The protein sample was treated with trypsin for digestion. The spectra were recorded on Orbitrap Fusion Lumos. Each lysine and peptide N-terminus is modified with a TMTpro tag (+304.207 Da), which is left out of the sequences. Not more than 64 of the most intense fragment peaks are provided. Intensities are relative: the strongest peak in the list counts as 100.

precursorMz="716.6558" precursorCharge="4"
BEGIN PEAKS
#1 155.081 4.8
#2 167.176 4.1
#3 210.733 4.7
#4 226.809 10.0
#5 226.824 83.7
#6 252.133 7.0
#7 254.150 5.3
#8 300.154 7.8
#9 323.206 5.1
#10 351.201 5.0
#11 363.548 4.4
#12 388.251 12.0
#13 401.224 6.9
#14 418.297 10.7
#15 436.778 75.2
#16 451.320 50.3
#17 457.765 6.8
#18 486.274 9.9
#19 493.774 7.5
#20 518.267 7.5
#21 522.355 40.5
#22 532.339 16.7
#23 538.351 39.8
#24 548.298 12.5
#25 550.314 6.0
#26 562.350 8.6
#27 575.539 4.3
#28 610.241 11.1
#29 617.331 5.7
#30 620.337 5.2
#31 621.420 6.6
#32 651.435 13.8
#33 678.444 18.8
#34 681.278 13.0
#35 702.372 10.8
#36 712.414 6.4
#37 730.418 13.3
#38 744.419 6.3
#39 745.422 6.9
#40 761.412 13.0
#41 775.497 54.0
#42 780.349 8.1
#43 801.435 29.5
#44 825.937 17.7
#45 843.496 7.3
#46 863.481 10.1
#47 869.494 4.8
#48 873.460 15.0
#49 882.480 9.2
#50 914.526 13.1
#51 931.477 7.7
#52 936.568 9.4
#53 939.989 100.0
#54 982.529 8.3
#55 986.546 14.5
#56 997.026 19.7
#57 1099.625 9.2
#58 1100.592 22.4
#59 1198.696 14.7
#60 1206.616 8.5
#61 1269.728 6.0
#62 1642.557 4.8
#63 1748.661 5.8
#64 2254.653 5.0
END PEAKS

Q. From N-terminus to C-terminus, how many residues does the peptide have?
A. 21 residues in total.

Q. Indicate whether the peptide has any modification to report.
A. Nope.

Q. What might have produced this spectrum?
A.
1) INPDEILVAHDELDLPPGVAK, 99%

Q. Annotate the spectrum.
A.
155.08,int(PG)
252.13,int(PPG)
254.15,int(PGV)
351.20,int(PPGV)
388.25,y5++
418.30,b1
436.78,y6++
451.32,y1
522.36,y2
532.34,b2
621.42,y3
678.44,y4
744.42,b4
761.41,b11++
775.50,y5
825.94,b12++
873.46,b5
882.48,b13++
931.48,b14-NH3++
939.99,b14++
986.55,b6
1099.63,b7
1198.70,b8
1269.73,b9

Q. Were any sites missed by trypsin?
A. None.